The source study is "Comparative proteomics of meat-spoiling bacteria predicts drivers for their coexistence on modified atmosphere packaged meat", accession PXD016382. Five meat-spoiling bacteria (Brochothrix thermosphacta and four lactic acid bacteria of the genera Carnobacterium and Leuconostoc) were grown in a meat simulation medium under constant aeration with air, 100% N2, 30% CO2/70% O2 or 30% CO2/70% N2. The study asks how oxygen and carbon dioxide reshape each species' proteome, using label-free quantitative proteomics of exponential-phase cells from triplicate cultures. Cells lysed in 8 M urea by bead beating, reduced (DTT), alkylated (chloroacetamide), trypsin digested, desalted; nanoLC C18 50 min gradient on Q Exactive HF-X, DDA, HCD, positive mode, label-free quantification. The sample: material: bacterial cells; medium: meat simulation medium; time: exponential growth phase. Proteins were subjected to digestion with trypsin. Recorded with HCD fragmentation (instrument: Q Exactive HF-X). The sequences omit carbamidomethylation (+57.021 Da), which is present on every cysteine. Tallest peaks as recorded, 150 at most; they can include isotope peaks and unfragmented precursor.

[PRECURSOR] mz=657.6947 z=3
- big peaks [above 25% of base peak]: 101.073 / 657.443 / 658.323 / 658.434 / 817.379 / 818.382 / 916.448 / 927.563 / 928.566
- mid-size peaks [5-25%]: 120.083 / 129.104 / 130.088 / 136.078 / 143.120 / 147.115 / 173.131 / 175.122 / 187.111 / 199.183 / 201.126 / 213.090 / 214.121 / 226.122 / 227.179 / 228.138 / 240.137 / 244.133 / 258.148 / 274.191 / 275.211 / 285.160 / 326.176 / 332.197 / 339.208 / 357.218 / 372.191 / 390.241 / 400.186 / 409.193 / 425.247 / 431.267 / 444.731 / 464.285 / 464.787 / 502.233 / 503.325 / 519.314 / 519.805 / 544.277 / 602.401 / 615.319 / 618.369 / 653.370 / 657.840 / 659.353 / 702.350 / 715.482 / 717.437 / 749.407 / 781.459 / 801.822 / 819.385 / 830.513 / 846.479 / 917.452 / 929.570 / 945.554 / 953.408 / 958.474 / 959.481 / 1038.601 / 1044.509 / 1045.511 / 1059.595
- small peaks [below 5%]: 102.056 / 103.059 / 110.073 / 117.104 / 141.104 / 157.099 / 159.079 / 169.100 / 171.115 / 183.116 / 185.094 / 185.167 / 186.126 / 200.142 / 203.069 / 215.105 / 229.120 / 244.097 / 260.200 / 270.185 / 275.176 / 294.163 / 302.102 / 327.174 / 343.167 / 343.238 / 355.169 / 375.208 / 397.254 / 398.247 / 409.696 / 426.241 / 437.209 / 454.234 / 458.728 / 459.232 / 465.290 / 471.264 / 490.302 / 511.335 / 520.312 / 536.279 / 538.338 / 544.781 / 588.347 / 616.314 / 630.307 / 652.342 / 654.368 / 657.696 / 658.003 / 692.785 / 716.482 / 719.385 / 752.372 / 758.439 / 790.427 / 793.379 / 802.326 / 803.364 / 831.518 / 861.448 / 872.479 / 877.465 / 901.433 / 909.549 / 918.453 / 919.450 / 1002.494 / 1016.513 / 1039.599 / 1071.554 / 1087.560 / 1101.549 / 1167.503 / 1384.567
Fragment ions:
- y1 +K, 147.115
- y2 +K, 275.211
- y3 +D, 390.241
- y4 +L, 503.325
- y5 +V, 602.401
- y6 +L, 715.482
- y7 +D, 830.513
- y8 +P, 927.563
- y8++, 464.285
- b4, 502.233
- b5 +I, 615.319
- b6 +S, 702.350
- b7 +D, 817.379
- b7++, 409.193
- b8 +V, 916.448
- b8++, 458.728
- b9 +Q, 1044.509
- y1-H2O, 129.104
- y1-NH3, 130.088
- y3-NH3++, 187.111
- y8-H2O, 909.549
- y9-NH3, 1038.601
- y9-H2O++, 519.314
- y9-NH3++, 519.805
- b6-NH3++, 343.167
- b7-H2O++, 400.186
- a9, 1016.513
- p+++, 657.696
- int IS-CO, 173.131
- int IS-H2O, 183.116
- int PD-CO, 185.094
- int VQ-CO, 200.142
- int IS, 201.126
- int SD, 203.069
- int PD, 213.090
- int DV, 215.105
- int QP, 226.122
- int VQ, 228.138
- int DI, 229.120
- int DK, 244.133
- int PDL, 326.176
- int LDK, 357.218
- int PDLV, 425.247
- int QPDL, 454.234
- imm. Q, 101.073
- imm. E, 102.056
- b7++ 13C, 409.696
- b8++ 13C, 459.232
- y8++ 13C, 464.787
- y8++ 13C2, 465.290
- y6 13C, 716.482
- b7 13C, 818.382
- b7 13C2, 819.385
- y7 13C, 831.518
- b8 13C, 917.452
- b8 13C2, 918.453
- b8 13C3, 919.450
- y8 13C, 928.566
- y8 13C2, 929.570
- y9-NH3 13C, 1039.599
- b9 13C, 1045.511
First choice: TREDISDVQPDLVLDKK (0.99)
Elemental formula: C84H143N23O31
Precursor error: +15.3 ppm
Matched intensity: 53%
Bonds covered: 13 of 16
Organism: Carnobacterium maltaromaticum
Neutral mass: 1970.062 Da